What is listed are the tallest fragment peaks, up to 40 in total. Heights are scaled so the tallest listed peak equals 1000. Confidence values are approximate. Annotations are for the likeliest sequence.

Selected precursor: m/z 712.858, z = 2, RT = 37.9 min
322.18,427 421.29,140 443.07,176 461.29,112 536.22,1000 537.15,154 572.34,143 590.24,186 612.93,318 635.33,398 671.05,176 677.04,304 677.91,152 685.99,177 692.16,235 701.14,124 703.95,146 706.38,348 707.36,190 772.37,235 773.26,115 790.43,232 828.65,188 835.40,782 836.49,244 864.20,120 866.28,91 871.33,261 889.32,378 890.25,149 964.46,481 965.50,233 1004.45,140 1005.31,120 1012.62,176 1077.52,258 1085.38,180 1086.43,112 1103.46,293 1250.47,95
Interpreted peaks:
m/z 322.18: y2 +FR
m/z 421.29: y3 +V
m/z 536.22: y4 +D
m/z 635.33: y5 +V
m/z 706.38: y6 +A
m/z 835.40: y7 +E
m/z 964.46: y8 +E
m/z 1077.52: y9 +L
m/z 612.93: y10++ +F
m/z 461.29: b4
m/z 590.24: b5 +E
m/z 790.43: b7 +EA
m/z 889.32: b8 +V
m/z 1004.45: b9 +D
m/z 1103.46: b10 +V
m/z 1250.47: b11 +F
m/z 572.34: b5-H2O
m/z 772.37: b7-H2O
m/z 871.33: b8-H2O
m/z 703.95: prec-H2O++
m/z 537.15: y4 isotope
m/z 707.36: y6 isotope
m/z 773.26: b7-H2O isotope
m/z 836.49: y7 isotope
m/z 890.25: b8 isotope
m/z 965.50: y8 isotope
Match: EAFLEEAVDVFR - very strong, 99%
Formula: C65H97N15O21 | Calculated monoisotopic mass: 1423.6983 Da | Share of listed intensity explained: 76% | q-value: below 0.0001 | Measured neutral mass: 1423.701 Da | Order not shown by the fragments: E1-A2

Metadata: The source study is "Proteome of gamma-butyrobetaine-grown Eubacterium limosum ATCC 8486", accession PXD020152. The sample derives from Eubacterium limosum. Conditions of this sample: strain: ATCC 8486; genome: CP019962.1; material: cells; treatment: gamma-butyrobetaine as growth substrate; dose: 50 mM; medium: defined anaerobic low salt medium. Digestion enzyme: trypsin. The mass spectrometer was Orbitrap Fusion. Low-resolution MS/MS; allow 0.5 m/z on fragment masses.